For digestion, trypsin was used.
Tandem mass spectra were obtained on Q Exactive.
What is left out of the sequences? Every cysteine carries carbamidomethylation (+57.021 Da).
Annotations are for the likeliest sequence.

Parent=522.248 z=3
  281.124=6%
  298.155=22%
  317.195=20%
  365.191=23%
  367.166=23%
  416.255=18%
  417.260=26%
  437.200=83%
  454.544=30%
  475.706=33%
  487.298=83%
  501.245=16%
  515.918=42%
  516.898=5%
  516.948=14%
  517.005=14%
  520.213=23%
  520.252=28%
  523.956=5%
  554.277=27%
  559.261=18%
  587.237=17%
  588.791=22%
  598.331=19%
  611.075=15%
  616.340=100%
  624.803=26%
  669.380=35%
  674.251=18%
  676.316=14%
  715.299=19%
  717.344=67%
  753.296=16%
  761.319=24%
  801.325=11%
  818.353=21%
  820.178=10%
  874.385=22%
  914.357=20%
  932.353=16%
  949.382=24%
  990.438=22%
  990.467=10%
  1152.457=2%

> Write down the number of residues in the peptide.
14 amino acid residues.

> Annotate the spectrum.
m/z 317.195: y3
m/z 416.255: y4
m/z 487.298: y5
m/z 616.340: y6
m/z 990.467: y10
m/z 717.344: y13^2
m/z 761.319: b6
m/z 818.353: b7
m/z 949.382: b8
m/z 598.331: y6-18
m/z 365.191: y7-18^2
m/z 801.325: b7-17
m/z 932.353: b8-17

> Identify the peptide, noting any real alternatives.
MWKEEGGMEAVAAR
Est. probability: 99%

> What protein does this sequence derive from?
Aminotransferase class V domain-containing protein (CHLRE_01g005150v5, A8JFY9), residues 307 to 320; it is shared, with other genes numbering 1.